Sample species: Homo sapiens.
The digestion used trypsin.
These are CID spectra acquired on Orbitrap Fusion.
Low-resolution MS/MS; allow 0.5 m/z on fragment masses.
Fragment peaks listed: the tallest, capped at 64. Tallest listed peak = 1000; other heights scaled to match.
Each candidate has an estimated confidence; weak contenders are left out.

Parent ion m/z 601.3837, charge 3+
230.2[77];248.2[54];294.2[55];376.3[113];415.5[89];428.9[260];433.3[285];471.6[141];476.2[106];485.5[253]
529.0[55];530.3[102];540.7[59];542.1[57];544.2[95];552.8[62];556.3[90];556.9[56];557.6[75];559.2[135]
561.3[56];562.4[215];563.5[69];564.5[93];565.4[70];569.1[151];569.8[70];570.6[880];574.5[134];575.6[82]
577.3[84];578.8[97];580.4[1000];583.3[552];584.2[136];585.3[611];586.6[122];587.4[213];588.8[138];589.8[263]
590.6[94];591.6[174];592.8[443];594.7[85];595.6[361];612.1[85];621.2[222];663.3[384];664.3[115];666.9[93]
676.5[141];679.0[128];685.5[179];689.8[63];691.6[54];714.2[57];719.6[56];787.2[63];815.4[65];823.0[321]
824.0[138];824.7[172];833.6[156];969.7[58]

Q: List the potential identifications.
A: {"[+229.1629]-K[+229.1629]PTAIK[+42.0106]TEGK[+229.1629]": "99%"}

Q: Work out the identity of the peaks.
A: 570.6: b_6(2+), 663.3: y_4, 595.6: p-18(3+), 433.3: y_2, 428.9: b_4(2+), 485.5: b_5(2+), 621.2: b_7(2+), 562.4: y_3, 587.4: b_1, 685.5: b_8(2+), 833.6: y_5, 676.5: b_8-18(2+), 664.3: y_4 13C, 376.3: y_1, 612.1: b_7-18(2+), 563.5: y_3 13C, 815.4: y_5-18, 969.7: b_5, 714.2: b_9(2+), 561.3: b_6-18(2+), 294.2: b_1(2+)

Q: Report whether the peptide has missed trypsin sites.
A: There are none.